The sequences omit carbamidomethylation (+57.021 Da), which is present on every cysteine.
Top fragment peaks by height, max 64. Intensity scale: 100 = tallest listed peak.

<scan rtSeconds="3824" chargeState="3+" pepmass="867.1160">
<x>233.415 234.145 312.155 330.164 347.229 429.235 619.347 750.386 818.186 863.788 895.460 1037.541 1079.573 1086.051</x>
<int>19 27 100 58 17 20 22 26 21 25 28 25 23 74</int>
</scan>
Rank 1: ETVVPPPVLDMVNEAIQEQYISK, fairly high, 90%
Mods: none
Elemental formula: C116H187N27O38S
Calculated mass: 2598.3251 Da
Mass error: +0.4 ppm
Intensity explained: 81%
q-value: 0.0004
Organism: Nezara viridula
Order not shown by the fragments: E1-V3, P6-E14, A15-I16, Q17-Y20, S22-K23
Peaks accounted for: y2 = 234.145 | b3-H2O = 312.155 | b3 = 330.164 | y3 = 347.229 | b4 = 429.235 | int(PPPVLD) = 619.347 | y7 = 895.460 | y18²⁺ = 1037.541 | y9 = 1079.573 | y19²⁺ = 1086.051

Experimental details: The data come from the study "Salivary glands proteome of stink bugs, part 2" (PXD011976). organism=Nezara viridula. Enzymatic digestion was performed using trypsin. Recorded on Q Exactive Plus.